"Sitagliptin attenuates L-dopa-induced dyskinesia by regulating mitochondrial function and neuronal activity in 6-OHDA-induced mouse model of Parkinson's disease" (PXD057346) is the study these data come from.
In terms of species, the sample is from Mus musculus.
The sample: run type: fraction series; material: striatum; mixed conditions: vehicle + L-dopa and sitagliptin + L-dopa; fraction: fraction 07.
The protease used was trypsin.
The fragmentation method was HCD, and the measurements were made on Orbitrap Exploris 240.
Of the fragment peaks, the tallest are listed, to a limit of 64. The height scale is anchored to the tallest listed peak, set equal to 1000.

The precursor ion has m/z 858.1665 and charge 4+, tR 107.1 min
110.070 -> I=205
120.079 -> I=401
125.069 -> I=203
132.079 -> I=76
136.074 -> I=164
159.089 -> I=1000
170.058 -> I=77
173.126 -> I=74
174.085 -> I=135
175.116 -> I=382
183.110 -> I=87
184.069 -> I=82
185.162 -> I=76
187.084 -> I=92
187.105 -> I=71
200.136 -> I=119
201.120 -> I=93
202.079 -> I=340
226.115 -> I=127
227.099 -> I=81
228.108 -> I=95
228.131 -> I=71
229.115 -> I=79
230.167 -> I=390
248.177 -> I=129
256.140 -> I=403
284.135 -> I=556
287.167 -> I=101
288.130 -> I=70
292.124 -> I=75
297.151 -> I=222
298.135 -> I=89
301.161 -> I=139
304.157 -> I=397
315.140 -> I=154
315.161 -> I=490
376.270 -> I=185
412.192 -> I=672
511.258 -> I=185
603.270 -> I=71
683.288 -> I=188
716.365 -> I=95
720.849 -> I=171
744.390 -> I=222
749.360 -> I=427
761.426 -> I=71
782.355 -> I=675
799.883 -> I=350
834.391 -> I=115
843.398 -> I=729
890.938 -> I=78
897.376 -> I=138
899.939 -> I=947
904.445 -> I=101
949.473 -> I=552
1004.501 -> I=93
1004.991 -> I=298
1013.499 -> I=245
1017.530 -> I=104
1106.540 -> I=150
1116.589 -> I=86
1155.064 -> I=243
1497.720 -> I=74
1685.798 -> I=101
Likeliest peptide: NSLFGSVETWPWQVLSTGGK(+229.16)EDVSYEER, 0.99
PTMs: a TMT 6/10/11-plex tag on K20; Formula: C151[13C]4H230N37[15N]O50; Error: -10.4 ppm; Bonds covered: 17 of 27; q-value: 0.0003; Species: Mus musculus; Measured neutral mass: 3428.637 Da; Order not fixed by the main ion series: N1-S2, F4-E8, T9-W10, G19-E21, S24-E26
Labelled peaks: 120.079 [Imm-F], 136.074 [Imm-Y], 159.089 [Imm-W], 173.126 [internal SL-CO], 174.085 [a2], 175.116 [y1], 183.110 [internal SL-H2O], 184.069 [b2-H2O], 187.105 [internal SV], 200.136 [internal QV-CO], 201.120 [internal SL], 202.079 [b2], 228.131 [internal QV], 229.115 [internal VE], 230.167 [whole tag], 256.140 [internal WP-CO], 284.135 [internal WP], 287.167 [a3], 288.130 [internal TW], 292.124 [internal FGS], 297.151 [b3-H2O], 298.135 [b3-NH3], 304.157 [y2], 315.140 [internal WQ], 315.161 [b3], 412.192 [internal PWQ], 511.258 [internal PWQV], 683.288 [y5], 720.849 [y10²⁺], 749.360 [y11²⁺], 782.355 [y6], 799.883 [y12²⁺], 834.391 [b8], 843.398 [y13²⁺], 890.938 [y14-H2O²⁺], 897.376 [y7], 899.939 [y14²⁺], 949.473 [y15²⁺], 1004.501 [y16-H2O²⁺], 1004.991 [y16-NH3²⁺], 1013.499 [y16²⁺], 1106.540 [y17²⁺], 1155.064 [y18²⁺], 1497.720 [y11], 1685.798 [y13]